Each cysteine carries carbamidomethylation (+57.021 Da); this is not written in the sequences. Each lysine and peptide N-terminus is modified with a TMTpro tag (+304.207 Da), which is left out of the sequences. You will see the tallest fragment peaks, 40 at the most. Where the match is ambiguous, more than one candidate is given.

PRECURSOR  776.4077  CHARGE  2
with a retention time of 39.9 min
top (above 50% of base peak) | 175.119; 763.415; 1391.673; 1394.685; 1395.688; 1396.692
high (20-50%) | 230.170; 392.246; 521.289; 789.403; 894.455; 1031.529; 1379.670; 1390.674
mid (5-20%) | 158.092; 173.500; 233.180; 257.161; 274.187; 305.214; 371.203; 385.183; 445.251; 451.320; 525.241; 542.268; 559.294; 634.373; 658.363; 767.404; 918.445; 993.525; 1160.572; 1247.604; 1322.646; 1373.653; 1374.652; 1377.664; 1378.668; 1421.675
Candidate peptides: {"SELEMVNGNVR": "99%"}
Formula: C58[13C]7H111N17[15N]2O22S | Precursor error: -2.5 ppm | Explained intensity: 45% | Backbone bonds with an ion: 9 of 10 | From protein: Target of myb1 homolog (Chicken), isoform CRA_a (Tom1, A6JY95) | Location: 222-232
Fragment assignments: 158.092 (y1-NH3), 175.119 (y1), 257.161 (y2-NH3), 274.187 (y2), 305.214 (whole tag), 371.203 (y3-NH3), 385.183 (int(VNGN)), 392.246 (b1), 445.251 (y4), 521.289 (b2), 542.268 (y5-NH3), 559.294 (y5), 634.373 (b3), 658.363 (y6), 763.415 (b4), 767.404 (precursor-H2O(2+)), 789.403 (y7), 894.455 (b5), 918.445 (y8), 993.525 (b6), 1031.529 (y9), 1160.572 (y10)

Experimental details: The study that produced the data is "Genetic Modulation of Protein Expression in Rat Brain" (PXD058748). The sample originates from Rattus norvegicus. Experimental condition: material: whole brain. The proteins had been digested by trypsin. Acquisition: HCD on Orbitrap Fusion.